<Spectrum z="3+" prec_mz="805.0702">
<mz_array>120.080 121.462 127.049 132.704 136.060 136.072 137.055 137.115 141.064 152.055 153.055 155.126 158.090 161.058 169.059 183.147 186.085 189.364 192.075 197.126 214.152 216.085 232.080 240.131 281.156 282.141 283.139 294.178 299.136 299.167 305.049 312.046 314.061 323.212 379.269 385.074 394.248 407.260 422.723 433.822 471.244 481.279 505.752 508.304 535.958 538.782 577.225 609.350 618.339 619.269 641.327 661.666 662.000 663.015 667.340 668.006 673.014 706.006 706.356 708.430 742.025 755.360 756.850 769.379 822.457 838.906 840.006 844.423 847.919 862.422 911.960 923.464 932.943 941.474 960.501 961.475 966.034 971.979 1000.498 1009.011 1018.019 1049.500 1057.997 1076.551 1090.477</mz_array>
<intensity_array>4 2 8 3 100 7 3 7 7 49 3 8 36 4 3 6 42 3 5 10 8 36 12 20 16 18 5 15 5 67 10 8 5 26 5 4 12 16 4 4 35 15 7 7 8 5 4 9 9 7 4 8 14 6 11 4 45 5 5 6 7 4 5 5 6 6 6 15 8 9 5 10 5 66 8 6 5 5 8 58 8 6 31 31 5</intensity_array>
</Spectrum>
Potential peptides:
- NALPPVLTTVNGQS(ph)PPEHSAPAK(+8) (secure)
Mods: phosphorylation on S14 and a heavy SILAC label on K23
Formula: C96[13C]6H166N27[15N]2O36P
Monoisotopic mass: 2412.1930 Da
Bonds covered: 9 of 22
Protein: La-related protein 1 (LARP1, Q6PKG0)
Taxon: Homo sapiens
Order not shown by the fragments: N1-A2, P4-S14, P16-E17, P21-A22
Fragment ions:
ion	m/z
y1-H2O	137.115
y1	155.126
a2	158.090
b2-NH3	169.059
b2	186.085
int PV	197.126
int APA	240.131
b3-H2O	281.156
b3-NH3	282.141
int PPV	294.178
b3	299.167
y3	323.212
y4	394.248
int LPPV	407.260
y8++	422.723
y9++	471.244
y5	481.279
y10-H3PO4++	505.752
int PPVLT	508.304
int PPVLTT	609.350
y6	618.339
int PPEHSA	619.269
y15-H3PO4++	755.360
y8	844.423
y17-H3PO4++	862.422
y18-H3PO4++	911.960
y9-H2O	923.464
y9	941.474
y19-H3PO4++	960.501
b19-H3PO4++	961.475
y20-H3PO4++	1009.011
y20-NH3++	1049.500
y20++	1057.997
y10-H2O	1090.477

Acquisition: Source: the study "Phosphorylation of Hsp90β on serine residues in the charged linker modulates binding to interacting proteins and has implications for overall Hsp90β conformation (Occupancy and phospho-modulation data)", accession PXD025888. Sample origin: Homo sapiens. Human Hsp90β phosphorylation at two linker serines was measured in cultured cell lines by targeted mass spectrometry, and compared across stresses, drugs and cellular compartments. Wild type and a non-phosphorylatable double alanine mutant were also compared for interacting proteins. MS used: Orbitrap Fusion.